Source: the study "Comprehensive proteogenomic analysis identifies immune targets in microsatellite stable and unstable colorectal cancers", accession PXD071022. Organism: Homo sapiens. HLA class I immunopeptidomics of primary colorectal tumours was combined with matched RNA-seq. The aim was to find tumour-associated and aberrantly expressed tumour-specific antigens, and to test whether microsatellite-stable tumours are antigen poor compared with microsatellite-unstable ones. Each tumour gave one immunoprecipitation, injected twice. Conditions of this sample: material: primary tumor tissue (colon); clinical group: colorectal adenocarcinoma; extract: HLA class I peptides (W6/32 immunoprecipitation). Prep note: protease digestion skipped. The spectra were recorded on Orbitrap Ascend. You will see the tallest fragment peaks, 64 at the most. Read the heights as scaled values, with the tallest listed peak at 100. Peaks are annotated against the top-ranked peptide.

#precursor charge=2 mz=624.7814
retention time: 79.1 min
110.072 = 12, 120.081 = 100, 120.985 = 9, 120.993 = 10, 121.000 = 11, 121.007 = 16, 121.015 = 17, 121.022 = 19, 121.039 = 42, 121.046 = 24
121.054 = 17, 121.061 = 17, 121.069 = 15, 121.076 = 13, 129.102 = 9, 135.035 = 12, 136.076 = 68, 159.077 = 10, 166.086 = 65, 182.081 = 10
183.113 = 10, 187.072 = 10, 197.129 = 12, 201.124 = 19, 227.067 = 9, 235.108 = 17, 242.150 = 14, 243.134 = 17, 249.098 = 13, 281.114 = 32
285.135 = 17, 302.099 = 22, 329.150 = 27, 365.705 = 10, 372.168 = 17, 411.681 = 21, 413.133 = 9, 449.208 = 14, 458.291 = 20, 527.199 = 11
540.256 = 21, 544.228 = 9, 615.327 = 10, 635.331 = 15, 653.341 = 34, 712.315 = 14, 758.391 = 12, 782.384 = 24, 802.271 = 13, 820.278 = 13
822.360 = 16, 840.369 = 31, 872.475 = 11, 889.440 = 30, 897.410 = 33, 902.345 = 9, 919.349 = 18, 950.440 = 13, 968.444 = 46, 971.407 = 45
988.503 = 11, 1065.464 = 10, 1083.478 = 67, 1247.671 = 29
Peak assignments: [(166.09, "y1"), (281.11, "y2"), (285.14, "b2"), (372.17, "b3"), (540.26, "b5"), (653.34, "b6"), (782.38, "b7"), (897.41, "b8"), (449.21, "b8 2+"), (968.44, "b9"), (1083.48, "b10"), (635.33, "b6-H2O"), (950.44, "b9-H2O"), (1065.46, "b10-H2O"), (302.10, "int. DAD"), (110.07, "imm. H"), (120.08, "imm. F")]
Call: FHSPALEDADF 99%
Mods: none
Formula: C57H77N13O19
Intensity explained: 40%
Measured neutral mass: 1247.548 Da